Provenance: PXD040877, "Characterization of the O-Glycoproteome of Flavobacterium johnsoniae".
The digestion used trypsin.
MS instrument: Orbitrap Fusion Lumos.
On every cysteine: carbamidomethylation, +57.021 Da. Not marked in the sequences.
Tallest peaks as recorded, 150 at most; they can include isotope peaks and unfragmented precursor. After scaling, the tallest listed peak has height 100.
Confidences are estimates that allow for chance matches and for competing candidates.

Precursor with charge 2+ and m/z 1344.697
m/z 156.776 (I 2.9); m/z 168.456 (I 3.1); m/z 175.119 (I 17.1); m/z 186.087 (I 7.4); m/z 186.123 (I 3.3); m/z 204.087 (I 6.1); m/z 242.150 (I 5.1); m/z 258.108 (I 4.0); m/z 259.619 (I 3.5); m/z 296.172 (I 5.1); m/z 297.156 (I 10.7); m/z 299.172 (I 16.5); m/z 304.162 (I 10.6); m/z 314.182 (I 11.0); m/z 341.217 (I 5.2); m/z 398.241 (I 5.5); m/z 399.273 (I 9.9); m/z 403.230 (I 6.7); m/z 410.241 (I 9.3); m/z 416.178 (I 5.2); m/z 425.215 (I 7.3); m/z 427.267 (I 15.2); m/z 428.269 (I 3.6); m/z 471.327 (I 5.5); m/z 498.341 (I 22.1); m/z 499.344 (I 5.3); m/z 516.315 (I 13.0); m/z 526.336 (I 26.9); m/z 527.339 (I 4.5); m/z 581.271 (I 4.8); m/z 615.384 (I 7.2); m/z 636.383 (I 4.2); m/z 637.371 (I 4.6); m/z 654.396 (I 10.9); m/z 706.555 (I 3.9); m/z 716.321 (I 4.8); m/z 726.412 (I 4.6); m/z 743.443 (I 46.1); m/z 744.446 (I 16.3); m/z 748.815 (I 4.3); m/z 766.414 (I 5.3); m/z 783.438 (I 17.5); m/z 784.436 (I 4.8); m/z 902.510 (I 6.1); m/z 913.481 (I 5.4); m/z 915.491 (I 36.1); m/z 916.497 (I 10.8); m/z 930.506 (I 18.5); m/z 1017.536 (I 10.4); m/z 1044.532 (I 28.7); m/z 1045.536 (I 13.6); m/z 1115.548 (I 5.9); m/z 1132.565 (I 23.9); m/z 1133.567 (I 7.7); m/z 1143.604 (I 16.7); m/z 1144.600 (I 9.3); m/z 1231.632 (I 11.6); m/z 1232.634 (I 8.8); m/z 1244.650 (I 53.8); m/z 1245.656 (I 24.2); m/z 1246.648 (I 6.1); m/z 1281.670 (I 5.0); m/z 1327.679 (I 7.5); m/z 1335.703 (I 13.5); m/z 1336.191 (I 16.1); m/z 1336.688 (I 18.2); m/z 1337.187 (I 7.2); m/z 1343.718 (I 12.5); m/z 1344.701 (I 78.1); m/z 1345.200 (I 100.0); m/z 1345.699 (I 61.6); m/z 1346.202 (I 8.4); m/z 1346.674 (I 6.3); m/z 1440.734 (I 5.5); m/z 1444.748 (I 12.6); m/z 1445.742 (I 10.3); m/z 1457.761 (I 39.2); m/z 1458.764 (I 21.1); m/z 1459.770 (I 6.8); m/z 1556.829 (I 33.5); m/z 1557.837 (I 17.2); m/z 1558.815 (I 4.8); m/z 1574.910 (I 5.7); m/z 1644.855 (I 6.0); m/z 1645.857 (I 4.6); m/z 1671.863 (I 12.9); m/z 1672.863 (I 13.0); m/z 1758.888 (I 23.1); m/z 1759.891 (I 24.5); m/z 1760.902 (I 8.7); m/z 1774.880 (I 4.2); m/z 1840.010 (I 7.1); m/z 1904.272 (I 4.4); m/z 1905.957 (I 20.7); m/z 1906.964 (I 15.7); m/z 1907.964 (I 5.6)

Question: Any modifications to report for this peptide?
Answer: No.

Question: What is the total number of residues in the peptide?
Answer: 24 residues long.

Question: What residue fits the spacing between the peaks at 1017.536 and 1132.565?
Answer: The interval measures 115.029 and matches aspartate (D), residue mass 115.027.

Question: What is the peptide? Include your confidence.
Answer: KGQLVQEFSDVNVTVEGDQVLVER
Est. probability: 0.99

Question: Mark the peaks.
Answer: 175.119 -> y(1); 186.087 -> int. GQ; 186.123 -> b(2); 242.150 -> int. QL; 258.108 -> int. QE; 296.172 -> b(3)-H2O; 297.156 -> b(3)-NH3; 299.172 -> int. GQL; 304.162 -> y(2); 314.182 -> b(3); 341.217 -> int. QLV; 398.241 -> int. GQLV; 399.273 -> a(4); 403.230 -> y(3); 410.241 -> b(4)-NH3; 416.178 -> int. SDVN; 427.267 -> b(4); 428.269 -> b(4) iso1; 498.341 -> a(5); 499.344 -> a(5) iso1; 516.315 -> y(4); 526.336 -> b(5); 527.339 -> b(5) iso1; 615.384 -> y(5); 636.383 -> b(6)-H2O; 637.371 -> b(6)-NH3; 654.396 -> b(6); 726.412 -> y(6)-NH3; 743.443 -> y(6); 744.446 -> y(6) iso1; 766.414 -> b(7)-NH3; 783.438 -> b(7); 784.436 -> b(7) iso1; 902.510 -> a(8); 913.481 -> b(8)-NH3; 915.491 -> y(8); 916.497 -> y(8) iso1; 930.506 -> b(8); 1017.536 -> b(9); 1044.532 -> y(9); 1045.536 -> y(9) iso1; 1115.548 -> b(10)-NH3; 1132.565 -> b(10); 1133.567 -> b(10) iso1; 1143.604 -> y(10); 1144.600 -> y(10) iso1; 1231.632 -> b(11); 1232.634 -> b(11) iso1; 1244.650 -> y(11); 1245.656 -> y(11) iso1; 1335.703 -> p-H2O 2+; 1344.701 -> p 2+; 1345.200 -> p 2+ iso1; 1345.699 -> p 2+ iso2; 1346.202 -> p 2+ iso3; 1440.734 -> y(13)-NH3; 1444.748 -> b(13); 1445.742 -> b(13) iso1; 1457.761 -> y(13); 1458.764 -> y(13) iso1; 1459.770 -> y(13) iso2; 1556.829 -> y(14); 1557.837 -> y(14) iso1; 1644.855 -> b(15); 1645.857 -> b(15) iso1; 1671.863 -> y(15); 1672.863 -> y(15) iso1; 1758.888 -> y(16); 1759.891 -> y(16) iso1; 1760.902 -> y(16) iso2; 1905.957 -> y(17); 1906.964 -> y(17) iso1; 1907.964 -> y(17) iso2

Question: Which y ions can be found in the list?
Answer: y1, y2, y3, y4, y5, y6, y8, y9, y10, y11, y13, y14, y15, y16 and y17.

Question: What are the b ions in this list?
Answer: b2, b3, b4, b5, b6, b7, b8, b9, b10, b11, b13 and b15.

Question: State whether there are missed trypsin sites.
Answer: No cut occurred after K1, so the count is 1.

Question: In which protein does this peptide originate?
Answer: Large ribosomal subunit protein uL6 (rplF, A5FN06), residues 30 to 53.